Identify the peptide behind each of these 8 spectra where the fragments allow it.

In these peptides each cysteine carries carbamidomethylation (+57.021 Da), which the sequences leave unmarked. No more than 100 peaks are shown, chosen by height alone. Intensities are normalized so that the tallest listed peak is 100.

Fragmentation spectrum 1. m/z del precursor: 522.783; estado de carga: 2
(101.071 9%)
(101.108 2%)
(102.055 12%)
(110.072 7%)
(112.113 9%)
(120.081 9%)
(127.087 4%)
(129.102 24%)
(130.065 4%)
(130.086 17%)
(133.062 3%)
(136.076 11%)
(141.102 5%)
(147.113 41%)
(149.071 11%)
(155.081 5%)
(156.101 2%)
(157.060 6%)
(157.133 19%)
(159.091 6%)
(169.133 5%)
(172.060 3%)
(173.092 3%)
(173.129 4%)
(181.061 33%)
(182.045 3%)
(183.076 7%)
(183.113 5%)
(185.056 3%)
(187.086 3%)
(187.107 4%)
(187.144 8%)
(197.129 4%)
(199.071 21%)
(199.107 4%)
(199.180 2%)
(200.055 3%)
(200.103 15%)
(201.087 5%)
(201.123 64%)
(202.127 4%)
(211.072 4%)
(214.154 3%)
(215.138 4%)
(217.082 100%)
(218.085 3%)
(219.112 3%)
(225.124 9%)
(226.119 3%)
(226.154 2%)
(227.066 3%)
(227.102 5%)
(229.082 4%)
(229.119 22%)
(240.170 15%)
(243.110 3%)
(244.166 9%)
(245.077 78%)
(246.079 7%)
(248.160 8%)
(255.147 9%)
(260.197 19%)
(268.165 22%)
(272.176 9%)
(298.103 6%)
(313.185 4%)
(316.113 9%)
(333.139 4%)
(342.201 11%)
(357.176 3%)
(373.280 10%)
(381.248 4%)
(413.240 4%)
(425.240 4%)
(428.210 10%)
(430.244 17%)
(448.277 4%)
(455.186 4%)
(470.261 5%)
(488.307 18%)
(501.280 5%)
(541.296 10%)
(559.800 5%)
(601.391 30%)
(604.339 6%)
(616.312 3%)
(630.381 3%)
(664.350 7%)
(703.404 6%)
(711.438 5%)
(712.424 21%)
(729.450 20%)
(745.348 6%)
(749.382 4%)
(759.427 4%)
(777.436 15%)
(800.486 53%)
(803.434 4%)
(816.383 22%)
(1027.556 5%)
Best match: DEAQIDLLK - 99%
Explained intensity: 46% | Bonds covered: 7 of 8 | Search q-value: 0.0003
Assigned peaks: 101.071 is immonium Q, 101.108 is immonium K, 102.055 is immonium E, 129.102 is y(1)-H2O, 130.086 is y(1)-NH3, 147.113 is y(1), 217.082 is a(2), 218.085 is a(2) 13C, 227.066 is b(2)-H2O, 245.077 is b(2), 246.079 is b(2) 13C, 260.197 is y(2), 298.103 is b(3)-H2O, 313.185 is int. AQI, 316.113 is b(3), 342.201 is int. IDL, 357.176 is int. QID, 373.280 is y(3), 470.261 is int. QIDL, 488.307 is y(4), 601.391 is y(5), 711.438 is y(6)-H2O, 712.424 is y(6)-NH3, 729.450 is y(6), 800.486 is y(7)

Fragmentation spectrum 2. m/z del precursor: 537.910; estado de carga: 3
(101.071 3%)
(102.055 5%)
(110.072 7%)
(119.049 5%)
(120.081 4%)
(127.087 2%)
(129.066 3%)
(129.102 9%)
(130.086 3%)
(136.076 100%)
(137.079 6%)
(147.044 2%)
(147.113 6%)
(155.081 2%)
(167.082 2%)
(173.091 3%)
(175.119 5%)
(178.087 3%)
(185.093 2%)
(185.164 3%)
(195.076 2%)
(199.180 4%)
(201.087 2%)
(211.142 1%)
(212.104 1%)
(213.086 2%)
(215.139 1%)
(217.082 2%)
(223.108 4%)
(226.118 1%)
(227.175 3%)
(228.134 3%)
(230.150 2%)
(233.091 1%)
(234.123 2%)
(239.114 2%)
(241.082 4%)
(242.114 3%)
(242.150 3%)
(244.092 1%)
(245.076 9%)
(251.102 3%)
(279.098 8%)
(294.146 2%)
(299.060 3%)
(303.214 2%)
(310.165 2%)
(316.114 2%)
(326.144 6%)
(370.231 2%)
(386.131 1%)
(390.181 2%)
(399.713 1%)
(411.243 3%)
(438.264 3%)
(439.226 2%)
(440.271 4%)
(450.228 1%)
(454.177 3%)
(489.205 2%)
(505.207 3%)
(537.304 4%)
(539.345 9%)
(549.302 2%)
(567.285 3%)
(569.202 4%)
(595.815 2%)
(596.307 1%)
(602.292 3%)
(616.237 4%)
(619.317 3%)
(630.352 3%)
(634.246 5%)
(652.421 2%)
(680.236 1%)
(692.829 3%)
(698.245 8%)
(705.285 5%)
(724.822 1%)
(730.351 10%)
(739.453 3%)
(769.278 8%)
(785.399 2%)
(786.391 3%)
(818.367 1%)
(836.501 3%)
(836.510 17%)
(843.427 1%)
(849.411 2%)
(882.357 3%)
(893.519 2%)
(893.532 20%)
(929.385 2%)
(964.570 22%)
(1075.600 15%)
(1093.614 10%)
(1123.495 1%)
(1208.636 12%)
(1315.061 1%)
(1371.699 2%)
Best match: YSTHLQLAEDCM(+15.99)K - 99%
Explained intensity: 46% | Bonds covered: 11 of 12 | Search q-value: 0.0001
Assigned peaks: 101.071 is immonium Q, 102.055 is immonium E, 110.072 is immonium H, 129.102 is y(1)-H2O, 130.086 is y(1)-NH3, 136.076 is immonium Y, 137.079 is immonium Y 13C, 147.113 is y(1), 223.108 is a(2), 230.150 is y(2)-CH4SO, 233.091 is b(2)-H2O, 251.102 is b(2), 294.146 is y(2), 316.114 is int. AED, 326.144 is int. STH, 390.181 is y(3)-CH4SO, 439.226 is int. STHL, 454.177 is y(3), 489.205 is b(4), 505.207 is y(4)-CH4SO, 569.202 is y(4), 602.292 is b(5), 634.246 is y(5)-CH4SO, 680.236 is y(5)-H2O, 692.829 is y(12)-CH4SO++, 698.245 is y(5), 705.285 is y(6)-CH4SO, 724.822 is y(12)++, 730.351 is b(6), 769.278 is y(6), 818.367 is y(7)-CH4SO, 843.427 is b(7), 882.357 is y(7), 1123.495 is y(9)

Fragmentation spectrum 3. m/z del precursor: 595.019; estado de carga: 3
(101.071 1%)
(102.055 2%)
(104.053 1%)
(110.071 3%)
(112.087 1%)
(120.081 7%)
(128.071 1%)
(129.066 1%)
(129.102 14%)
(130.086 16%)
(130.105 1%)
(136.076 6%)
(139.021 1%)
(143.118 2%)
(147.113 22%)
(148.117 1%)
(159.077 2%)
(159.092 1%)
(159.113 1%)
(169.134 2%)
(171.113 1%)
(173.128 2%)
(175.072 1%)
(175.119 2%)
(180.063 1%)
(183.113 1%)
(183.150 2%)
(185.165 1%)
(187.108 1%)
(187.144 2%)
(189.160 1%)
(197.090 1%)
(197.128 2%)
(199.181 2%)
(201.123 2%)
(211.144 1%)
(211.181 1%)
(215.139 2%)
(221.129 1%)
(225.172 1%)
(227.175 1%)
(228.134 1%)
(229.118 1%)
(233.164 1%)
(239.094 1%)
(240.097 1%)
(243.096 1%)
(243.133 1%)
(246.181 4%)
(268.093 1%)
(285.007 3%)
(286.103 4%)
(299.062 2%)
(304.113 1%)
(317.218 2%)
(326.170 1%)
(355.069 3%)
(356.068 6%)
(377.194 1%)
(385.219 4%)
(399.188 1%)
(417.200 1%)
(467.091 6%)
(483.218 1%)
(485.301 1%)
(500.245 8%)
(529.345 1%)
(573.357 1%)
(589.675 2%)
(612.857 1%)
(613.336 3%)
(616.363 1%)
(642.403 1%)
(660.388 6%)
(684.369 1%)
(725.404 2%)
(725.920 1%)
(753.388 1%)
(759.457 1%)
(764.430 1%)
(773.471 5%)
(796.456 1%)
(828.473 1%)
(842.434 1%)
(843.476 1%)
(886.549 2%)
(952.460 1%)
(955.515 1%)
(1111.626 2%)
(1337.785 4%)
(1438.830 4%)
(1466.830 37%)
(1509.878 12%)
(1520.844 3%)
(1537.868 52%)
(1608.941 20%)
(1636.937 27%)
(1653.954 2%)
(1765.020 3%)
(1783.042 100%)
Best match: RLDDLASAIRILEAVK - 99%
Explained intensity: 78% | Bonds covered: 12 of 15 | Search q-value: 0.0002
Assigned peaks: 102.055 is immonium E, 112.087 is immonium R-NH3, 129.102 is y(1)-H2O, 130.086 is y(1)-NH3, 130.105 is y(1)-H2O 13C, 143.118 is int. AV-CO, 147.113 is y(1), 148.117 is y(1) 13C, 159.077 is int. AS, 159.113 is y(3)++, 171.113 is int. AV, 199.181 is int. IL-CO, 201.123 is int. LD-CO, 215.139 is int. LE-CO, 227.175 is int. IL, 229.118 is int. LD, 243.133 is int. LE, 246.181 is y(2), 317.218 is y(3), 377.194 is b(7)-H2O++, 385.219 is b(3), 483.218 is b(4)-NH3, 500.245 is b(4), 612.857 is b(11)++, 613.336 is b(5), 642.403 is y(12)++, 660.388 is b(12)-H2O++, 684.369 is b(6), 725.404 is b(13)-NH3++, 753.388 is b(7)-H2O, 842.434 is b(8), 955.515 is b(9), 1111.626 is b(10), 1337.785 is b(12), 1438.830 is a(13), 1466.830 is b(13), 1509.878 is a(14), 1520.844 is b(14)-NH3, 1537.868 is b(14), 1608.941 is y(15)-H2O, 1636.937 is b(15), 1783.042 is p

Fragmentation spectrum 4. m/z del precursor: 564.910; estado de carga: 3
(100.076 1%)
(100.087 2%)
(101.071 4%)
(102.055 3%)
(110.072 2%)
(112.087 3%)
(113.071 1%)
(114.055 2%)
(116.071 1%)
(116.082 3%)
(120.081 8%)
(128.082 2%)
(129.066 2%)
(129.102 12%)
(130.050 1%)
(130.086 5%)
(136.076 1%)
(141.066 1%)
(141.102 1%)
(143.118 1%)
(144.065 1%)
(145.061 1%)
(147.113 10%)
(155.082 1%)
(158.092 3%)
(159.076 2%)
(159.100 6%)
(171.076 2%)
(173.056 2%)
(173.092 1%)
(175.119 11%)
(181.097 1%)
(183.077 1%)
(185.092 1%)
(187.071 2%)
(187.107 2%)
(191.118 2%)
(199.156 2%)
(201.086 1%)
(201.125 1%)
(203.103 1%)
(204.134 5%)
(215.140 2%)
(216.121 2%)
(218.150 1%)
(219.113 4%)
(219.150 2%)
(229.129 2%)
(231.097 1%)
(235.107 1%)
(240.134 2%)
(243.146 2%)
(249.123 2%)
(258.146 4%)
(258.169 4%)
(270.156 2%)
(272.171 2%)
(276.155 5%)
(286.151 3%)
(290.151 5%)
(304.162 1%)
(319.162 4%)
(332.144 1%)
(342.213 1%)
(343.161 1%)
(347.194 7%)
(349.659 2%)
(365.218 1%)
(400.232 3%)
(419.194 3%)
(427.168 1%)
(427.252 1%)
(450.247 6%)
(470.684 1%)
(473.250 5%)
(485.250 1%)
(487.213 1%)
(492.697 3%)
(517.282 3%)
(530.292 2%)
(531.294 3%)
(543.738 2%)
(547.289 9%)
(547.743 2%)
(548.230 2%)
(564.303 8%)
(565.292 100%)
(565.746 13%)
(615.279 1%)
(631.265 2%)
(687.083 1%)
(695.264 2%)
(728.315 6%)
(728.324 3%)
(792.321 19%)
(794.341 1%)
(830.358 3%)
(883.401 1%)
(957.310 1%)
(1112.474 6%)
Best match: KGDGEQTGGAPM(+15.99)EDRE - 99%
Explained intensity: 14% | Bonds covered: 8 of 15 | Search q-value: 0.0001
Assigned peaks: 101.071 is immonium Q, 102.055 is immonium E, 112.087 is immonium R-NH3, 130.050 is y(1)-H2O, 171.076 is b(4)-NH3++, 235.107 is b(5)-H2O++, 286.151 is y(2)-H2O, 304.162 is y(2), 349.659 is b(7)-H2O++, 419.194 is y(3), 487.213 is b(5), 548.230 is y(4), 615.279 is b(6), 631.265 is y(5)-CH4SO, 695.264 is y(5), 728.324 is y(6)-CH4SO, 792.321 is y(6), 830.358 is b(9), 883.401 is b(10)-H2O

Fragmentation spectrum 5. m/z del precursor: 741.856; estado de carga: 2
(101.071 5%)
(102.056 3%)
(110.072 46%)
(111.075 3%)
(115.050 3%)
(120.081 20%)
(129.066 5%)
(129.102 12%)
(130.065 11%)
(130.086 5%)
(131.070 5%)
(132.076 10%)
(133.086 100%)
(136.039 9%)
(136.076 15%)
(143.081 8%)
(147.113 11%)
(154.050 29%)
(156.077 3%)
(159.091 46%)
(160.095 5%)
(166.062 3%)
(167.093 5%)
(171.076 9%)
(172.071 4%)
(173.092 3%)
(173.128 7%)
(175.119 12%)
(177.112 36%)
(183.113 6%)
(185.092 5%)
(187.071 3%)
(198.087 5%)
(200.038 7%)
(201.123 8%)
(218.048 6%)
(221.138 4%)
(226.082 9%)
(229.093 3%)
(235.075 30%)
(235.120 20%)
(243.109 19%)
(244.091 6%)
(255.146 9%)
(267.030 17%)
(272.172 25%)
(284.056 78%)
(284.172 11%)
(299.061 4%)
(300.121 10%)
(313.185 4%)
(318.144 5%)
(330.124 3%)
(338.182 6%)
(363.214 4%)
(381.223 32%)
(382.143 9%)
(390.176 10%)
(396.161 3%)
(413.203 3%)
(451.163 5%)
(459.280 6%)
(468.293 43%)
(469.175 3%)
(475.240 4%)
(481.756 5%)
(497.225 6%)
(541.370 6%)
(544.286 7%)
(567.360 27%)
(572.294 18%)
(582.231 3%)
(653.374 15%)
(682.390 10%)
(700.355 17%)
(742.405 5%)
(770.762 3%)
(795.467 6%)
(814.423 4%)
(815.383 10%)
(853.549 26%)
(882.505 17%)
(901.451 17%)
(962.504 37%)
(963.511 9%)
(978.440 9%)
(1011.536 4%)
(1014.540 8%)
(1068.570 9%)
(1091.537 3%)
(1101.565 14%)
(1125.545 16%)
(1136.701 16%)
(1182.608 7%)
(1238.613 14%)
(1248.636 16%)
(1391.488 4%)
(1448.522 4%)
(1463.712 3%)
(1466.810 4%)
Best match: SM(+15.99)FSLSNGVYPHK - 99%
Explained intensity: 23% | Bonds covered: 9 of 12 | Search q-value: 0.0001
Assigned peaks: 110.072 is immonium H, 111.075 is immonium H 13C, 120.081 is immonium F, 129.102 is y(1)-H2O, 130.086 is y(1)-NH3, 136.076 is immonium Y, 147.113 is y(1), 171.076 is b(2)-CH4SO, 235.075 is b(2), 284.172 is y(2), 318.144 is b(3)-CH4SO, 363.214 is y(3)-H2O, 381.223 is y(3), 382.143 is b(3), 451.163 is b(4)-H2O, 469.175 is b(4), 544.286 is y(4), 814.423 is y(7), 901.451 is y(8), 1014.540 is y(9), 1101.565 is y(10), 1248.636 is y(11)

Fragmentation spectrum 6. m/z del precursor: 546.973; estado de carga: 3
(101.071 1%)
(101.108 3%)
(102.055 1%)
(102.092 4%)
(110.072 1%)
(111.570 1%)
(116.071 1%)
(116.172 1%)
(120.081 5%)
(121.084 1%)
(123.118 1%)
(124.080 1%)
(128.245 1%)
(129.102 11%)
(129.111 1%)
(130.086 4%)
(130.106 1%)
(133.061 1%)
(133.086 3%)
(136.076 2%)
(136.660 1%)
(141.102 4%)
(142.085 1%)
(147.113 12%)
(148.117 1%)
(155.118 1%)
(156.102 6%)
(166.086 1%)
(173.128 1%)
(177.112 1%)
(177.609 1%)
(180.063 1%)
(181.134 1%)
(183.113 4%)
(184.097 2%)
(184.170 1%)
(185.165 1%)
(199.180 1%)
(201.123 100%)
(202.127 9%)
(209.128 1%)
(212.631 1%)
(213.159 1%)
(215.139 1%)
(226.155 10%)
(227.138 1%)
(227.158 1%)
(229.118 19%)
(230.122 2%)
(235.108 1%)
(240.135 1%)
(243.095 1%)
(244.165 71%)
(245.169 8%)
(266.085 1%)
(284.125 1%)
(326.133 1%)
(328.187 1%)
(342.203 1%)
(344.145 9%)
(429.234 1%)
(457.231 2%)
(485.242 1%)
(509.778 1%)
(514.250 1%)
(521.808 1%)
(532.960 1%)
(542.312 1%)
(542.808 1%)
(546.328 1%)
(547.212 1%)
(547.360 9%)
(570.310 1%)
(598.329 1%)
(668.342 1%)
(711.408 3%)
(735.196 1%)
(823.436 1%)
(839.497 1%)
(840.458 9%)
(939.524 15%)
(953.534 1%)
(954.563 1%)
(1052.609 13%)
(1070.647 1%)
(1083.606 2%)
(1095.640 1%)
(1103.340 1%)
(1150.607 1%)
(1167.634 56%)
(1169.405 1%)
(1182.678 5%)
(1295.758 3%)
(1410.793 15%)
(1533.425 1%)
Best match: DIDIVELLRNVDPK - 90%
Explained intensity: 64% | Bonds covered: 7 of 13 | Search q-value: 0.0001
Assigned peaks: 101.108 is immonium K, 102.055 is immonium E, 129.102 is y(1)-H2O, 130.086 is y(1)-NH3, 130.106 is y(1)-H2O 13C, 147.113 is y(1), 148.117 is y(1) 13C, 185.165 is int. IV-CO, 201.123 is a(2), 202.127 is a(2) 13C, 213.159 is int. IV, 226.155 is y(2)-H2O, 227.138 is y(2)-NH3, 227.158 is y(2)-H2O 13C, 229.118 is b(2), 230.122 is b(2) 13C, 244.165 is y(2), 245.169 is y(2) 13C, 326.133 is b(3)-H2O, 328.187 is int. DIV, 342.203 is int. IDI, 344.145 is b(3), 429.234 is a(4), 457.231 is b(4), 542.312 is y(9)++, 954.563 is y(8), 1083.606 is y(9), 1182.678 is y(10), 1295.758 is y(11), 1410.793 is y(12)

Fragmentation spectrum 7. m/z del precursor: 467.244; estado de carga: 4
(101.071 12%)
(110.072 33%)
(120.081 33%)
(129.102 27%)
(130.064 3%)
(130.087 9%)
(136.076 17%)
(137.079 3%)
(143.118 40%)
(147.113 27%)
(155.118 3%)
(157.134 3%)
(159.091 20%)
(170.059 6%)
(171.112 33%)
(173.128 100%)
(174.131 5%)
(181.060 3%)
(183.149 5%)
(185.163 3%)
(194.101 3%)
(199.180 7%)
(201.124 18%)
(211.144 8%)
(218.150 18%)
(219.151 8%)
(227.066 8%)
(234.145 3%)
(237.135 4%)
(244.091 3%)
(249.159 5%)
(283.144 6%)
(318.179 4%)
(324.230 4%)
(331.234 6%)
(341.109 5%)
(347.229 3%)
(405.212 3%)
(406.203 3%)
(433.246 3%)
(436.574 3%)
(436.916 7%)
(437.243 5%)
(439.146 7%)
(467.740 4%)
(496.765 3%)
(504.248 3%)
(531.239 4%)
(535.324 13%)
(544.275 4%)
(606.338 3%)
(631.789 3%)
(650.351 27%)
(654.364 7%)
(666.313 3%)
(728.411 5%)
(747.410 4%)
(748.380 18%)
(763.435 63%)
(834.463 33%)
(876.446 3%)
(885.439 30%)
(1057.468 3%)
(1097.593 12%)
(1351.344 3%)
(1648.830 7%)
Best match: SIQDDPLLVHYMHVAK - 90%
Explained intensity: 45% | Bonds covered: 7 of 15 | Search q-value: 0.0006
Assigned peaks: 101.071 is immonium Q, 110.072 is immonium H, 129.102 is y(1)-H2O, 130.087 is y(1)-NH3, 136.076 is immonium Y, 137.079 is immonium Y 13C, 147.113 is y(1), 173.128 is a(2), 174.131 is a(2) 13C, 201.124 is b(2), 218.150 is y(2), 324.230 is int. PLL, 531.239 is int. VHYM, 654.364 is y(11)++, 748.380 is y(6), 885.439 is y(7), 1097.593 is y(9), 1648.830 is b(14)

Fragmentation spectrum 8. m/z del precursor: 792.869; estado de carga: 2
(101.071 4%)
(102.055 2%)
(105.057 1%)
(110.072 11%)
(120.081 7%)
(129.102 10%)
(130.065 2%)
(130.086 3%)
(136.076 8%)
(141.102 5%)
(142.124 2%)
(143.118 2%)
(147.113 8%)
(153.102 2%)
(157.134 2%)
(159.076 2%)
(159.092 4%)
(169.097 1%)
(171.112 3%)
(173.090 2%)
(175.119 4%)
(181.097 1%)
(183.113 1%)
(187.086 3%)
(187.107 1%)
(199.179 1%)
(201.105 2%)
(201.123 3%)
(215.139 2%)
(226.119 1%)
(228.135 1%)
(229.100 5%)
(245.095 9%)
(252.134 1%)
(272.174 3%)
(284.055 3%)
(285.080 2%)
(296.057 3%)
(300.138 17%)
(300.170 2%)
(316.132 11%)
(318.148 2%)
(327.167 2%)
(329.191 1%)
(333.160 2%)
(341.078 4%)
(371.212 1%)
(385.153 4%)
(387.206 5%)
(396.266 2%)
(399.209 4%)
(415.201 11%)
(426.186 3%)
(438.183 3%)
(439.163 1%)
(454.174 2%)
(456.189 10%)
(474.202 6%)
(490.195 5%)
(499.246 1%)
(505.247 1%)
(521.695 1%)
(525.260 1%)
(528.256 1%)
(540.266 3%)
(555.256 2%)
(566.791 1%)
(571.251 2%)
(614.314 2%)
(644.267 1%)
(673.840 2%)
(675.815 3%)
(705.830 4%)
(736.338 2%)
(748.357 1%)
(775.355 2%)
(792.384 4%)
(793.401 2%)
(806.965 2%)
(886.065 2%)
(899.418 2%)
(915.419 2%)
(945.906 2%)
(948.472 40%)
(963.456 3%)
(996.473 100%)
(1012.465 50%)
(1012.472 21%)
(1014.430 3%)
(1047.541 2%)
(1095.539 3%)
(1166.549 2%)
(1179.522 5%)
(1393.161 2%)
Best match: SSPMAVPGPM(+15.99)GPMGPR - 70% or SSPM(+15.99)AVPGPMGPMGPR - 15%
Assigned peaks for the first candidate: 175.119 is y(1), 272.174 is y(2), 329.191 is y(3), 385.153 is b(4)-H2O, 456.189 is b(5)-H2O, 474.202 is b(5), 540.266 is y(5)-NH3, 555.256 is b(6)-H2O, 614.314 is y(6), 673.840 is y(14)-CH4SO++, 705.830 is y(14)++, 915.419 is y(9), 948.472 is y(10)-CH4SO, 1012.472 is y(10), 1047.541 is y(11)-CH4SO

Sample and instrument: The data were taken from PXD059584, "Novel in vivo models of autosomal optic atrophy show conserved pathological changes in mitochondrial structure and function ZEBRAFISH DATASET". Biological source: Danio rerio. The protein sample was treated with trypsin for digestion. Source instrument: Q Exactive. Where isotope peaks gave a fragment's charge, it was converted to its singly charged m/z.